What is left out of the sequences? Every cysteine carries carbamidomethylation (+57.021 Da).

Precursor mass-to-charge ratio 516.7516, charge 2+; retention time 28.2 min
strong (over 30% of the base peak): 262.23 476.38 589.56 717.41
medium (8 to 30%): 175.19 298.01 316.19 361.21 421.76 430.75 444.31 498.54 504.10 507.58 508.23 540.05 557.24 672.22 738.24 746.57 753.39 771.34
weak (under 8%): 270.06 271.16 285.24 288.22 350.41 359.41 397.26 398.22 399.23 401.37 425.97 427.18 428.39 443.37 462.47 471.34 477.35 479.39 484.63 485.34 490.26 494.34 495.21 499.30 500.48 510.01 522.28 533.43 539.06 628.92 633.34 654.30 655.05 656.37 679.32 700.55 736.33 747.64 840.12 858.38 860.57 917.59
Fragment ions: 175.19 is y_1, 361.21 is y_2, 401.37 is b_3, 476.38 is y_3, 477.35 is y_3 M+1, 507.58 is precursor-H2O++, 557.24 is b_4, 654.30 is b_5-H2O, 672.22 is b_5, 858.38 is b_6
Best candidate: ERDRDWR
Confidence in the match: 0.80
Lower-ranked matches: something unlisted [0.20]

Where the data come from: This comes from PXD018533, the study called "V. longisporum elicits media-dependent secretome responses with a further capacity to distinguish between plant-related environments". The sample was prepared from Verticillium longisporum. Sample details: strain: Vl43; material: culture supernatant (exoproteome); medium: simulated xylem medium; time: 4 days in test medium after 4 days pre-culture. For digestion, trypsin was used. Precursors were fragmented using CID; instrument: LTQ Orbitrap Velos. Fragment tolerance: 0.5 m/z.